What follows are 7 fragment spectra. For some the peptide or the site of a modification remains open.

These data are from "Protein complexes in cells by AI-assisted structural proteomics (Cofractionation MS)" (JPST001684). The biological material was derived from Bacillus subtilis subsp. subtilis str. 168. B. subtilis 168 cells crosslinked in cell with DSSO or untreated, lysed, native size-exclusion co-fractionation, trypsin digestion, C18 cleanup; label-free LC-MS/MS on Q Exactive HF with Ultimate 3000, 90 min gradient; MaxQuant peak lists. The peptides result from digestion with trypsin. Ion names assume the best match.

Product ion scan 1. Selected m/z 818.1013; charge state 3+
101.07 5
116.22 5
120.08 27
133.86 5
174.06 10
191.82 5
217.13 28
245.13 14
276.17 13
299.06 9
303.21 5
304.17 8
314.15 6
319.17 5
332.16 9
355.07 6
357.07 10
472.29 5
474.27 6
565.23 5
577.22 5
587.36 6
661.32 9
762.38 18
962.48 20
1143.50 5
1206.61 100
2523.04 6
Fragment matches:
- y3+, 319.17
- y6+, 661.32
- y7+, 762.38
- y9+, 962.48
- y11+, 1206.61
- b2+, 304.17
- b4+, 474.27
- b5+, 587.36
- a2+, 276.17
- internal-PF-CO, 217.13
- internal-PF, 245.13
- internal-PFS, 332.16
- immonium Q, 101.07
- immonium F, 120.08
Peptide call: W(+3.99)IVALFGQDVIPFSITNVESGR
Confidence: 40%
Runners-up: something else, probability 60%

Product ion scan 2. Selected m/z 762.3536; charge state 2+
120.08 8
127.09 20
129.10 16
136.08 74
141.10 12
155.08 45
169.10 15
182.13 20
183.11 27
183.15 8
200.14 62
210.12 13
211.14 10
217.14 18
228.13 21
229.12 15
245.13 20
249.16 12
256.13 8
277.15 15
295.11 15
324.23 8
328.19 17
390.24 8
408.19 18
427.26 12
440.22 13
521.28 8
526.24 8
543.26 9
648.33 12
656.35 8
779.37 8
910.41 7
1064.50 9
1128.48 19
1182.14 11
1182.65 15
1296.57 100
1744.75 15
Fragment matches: -
Peptide call: unknown

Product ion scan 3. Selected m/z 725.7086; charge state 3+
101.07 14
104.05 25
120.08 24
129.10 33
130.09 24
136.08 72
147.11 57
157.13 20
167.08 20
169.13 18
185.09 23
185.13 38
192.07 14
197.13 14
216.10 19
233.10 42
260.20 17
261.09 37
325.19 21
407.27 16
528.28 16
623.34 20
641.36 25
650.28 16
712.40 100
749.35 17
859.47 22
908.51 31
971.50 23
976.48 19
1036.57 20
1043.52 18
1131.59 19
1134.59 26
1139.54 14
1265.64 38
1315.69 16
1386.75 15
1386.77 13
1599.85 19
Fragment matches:
- y1+, 147.11
- y5+, 650.28
- y6+, 749.35
- y8+, 976.48
- y9+, 1139.54
- b4+, 528.28
- b5+, 641.36
- b6+, 712.40
- b8+, 908.51
- b9+, 1036.57
- y1-H2O+, 129.10
- y1-NH3+, 130.09
- b5-H2O+, 623.34
- internal-IA-CO, 157.13
- internal-PV-CO, 169.13
- internal-IA, 185.13
- internal-PV, 197.13
- internal-EM-CO, 233.10
- internal-EM, 261.09
- internal-PVQ, 325.19
- immonium Q, 101.07
- immonium M, 104.05
- immonium Y, 136.08
Peptide call: RE(+14.02)DLIAPVQYNLVNEMEK
Confidence: 40%
Runners-up: R(+14.02)EDLIAPVQYNLVNEMEK, probability 30%; RED(+14.02)LIAPVQYNLVNEMEK, probability 20%
The peaks do not settle the modification site.

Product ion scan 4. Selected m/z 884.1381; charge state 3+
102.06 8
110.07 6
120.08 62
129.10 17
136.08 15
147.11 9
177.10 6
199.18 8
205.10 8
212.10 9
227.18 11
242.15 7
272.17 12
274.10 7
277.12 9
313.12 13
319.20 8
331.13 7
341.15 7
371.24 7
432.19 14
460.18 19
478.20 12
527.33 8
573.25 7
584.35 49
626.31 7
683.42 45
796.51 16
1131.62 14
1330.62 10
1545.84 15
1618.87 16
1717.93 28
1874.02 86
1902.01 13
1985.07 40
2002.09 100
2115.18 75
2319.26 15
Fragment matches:
- y1+, 147.11
- b21++, 1131.62
- y1-H2O+, 129.10
- b17-H2O+, 1902.01
- b18-NH3+, 2002.09
- immonium E, 102.06
- immonium F, 120.08
- immonium Y, 136.08
Peptide call: QVIAAKNATVQTFVRYEVGEGIEK
Confidence: 25%
Runners-up: ITRPEQLM(+15.99)SSLLRAFEVMTDPAK picked at isotope +1, probability 10%; ITRPEQLMSSLLRAFEVM(+15.99)TDPAK picked at isotope +1, probability 5%; something else, probability 60%

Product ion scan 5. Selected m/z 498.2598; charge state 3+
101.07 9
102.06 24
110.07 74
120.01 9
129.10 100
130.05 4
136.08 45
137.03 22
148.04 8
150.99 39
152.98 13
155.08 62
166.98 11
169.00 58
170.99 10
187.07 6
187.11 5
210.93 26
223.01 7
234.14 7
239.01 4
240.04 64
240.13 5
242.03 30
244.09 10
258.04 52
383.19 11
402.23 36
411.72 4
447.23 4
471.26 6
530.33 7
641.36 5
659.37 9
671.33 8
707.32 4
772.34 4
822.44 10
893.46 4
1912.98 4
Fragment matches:
- y2+, 234.14
- y4+, 402.23
- y5+, 530.33
- y6+, 659.37
- y7+, 822.44
- y7++, 411.72
- y8+, 893.46
- y8++, 447.23
- b4+, 471.26
- b6+, 671.33
- y1-H2O+, 129.10
- y6-H2O+, 641.36
- b2-NH3+, 240.13
- immonium Q, 101.07
- immonium E, 102.06
- immonium Y, 136.08
Peptide call: KQDVEAYEKPASK
Confidence: 99%
Precursor mass error: +0.4 ppm; Explained intensity: 35%; Residues whose order the peaks leave open: K1-V4, P10-A11, S12-K13

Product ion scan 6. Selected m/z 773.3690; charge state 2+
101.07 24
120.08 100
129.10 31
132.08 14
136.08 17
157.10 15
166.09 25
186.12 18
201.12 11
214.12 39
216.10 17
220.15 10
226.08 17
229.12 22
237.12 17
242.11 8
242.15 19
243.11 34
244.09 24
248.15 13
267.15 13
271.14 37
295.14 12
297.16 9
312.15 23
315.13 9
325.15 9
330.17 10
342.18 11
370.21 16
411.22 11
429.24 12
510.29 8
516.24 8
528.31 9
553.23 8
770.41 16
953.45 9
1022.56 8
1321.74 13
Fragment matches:
- y1+, 166.09
- y2+, 237.12
- b2+, 295.14
- b4+, 553.23
- b7+, 953.45
- a2+, 267.15
- internal-DQA, 315.13
- immonium Q, 101.07
- immonium F, 120.08
Peptide call: FFEEIC[+71.0371]LLDQAF
Confidence: 80%
Runners-up: something else, probability 20%

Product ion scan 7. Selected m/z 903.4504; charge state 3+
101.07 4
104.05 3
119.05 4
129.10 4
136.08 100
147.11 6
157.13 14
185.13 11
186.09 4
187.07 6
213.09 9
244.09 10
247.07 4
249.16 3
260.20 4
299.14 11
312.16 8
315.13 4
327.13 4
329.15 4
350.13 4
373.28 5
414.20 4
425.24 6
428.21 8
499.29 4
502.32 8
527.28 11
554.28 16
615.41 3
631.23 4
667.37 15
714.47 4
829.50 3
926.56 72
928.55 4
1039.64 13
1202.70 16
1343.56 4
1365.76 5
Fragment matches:
- y1+, 147.11
- y2+, 260.20
- y3+, 373.28
- y4+, 502.32
- y5+, 615.41
- y6+, 714.47
- y7+, 829.50
- y8+, 926.56
- y9+, 1039.64
- y10+, 1202.70
- y11+, 1365.76
- b2+, 185.13
- b4+, 428.21
- b5+, 527.28
- b13+, 1343.56
- y1-H2O+, 129.10
- a2+, 157.13
- a5+, 499.29
- internal-QG, 186.09
- internal-N(+0.98)A, 187.07
- internal-PD, 213.09
- internal-DQ, 244.09
- internal-PDV, 312.16
- internal-N(+0.98)AQ, 315.13
- internal-YY, 327.13
- internal-GEY, 350.13
- internal-LPDV, 425.24
- internal-PDVIE, 554.28
- internal-PDVIEI, 667.37
- immonium Q, 101.07
- immonium Y, 136.08
Peptide call: AIDQVSNDN(+0.98)AQGEYYLPDVIEILK
Confidence: 40%
Runners-up: AIDQVSN(+0.98)DNAQGEYYLPDVIEILK, probability 35%; AIDQVSNDNAQ(+0.98)GEYYLPDVIEILK, probability 15%; AIDQVSNDNAQGEYYLPDVIEILK picked at isotope +1, probability 5%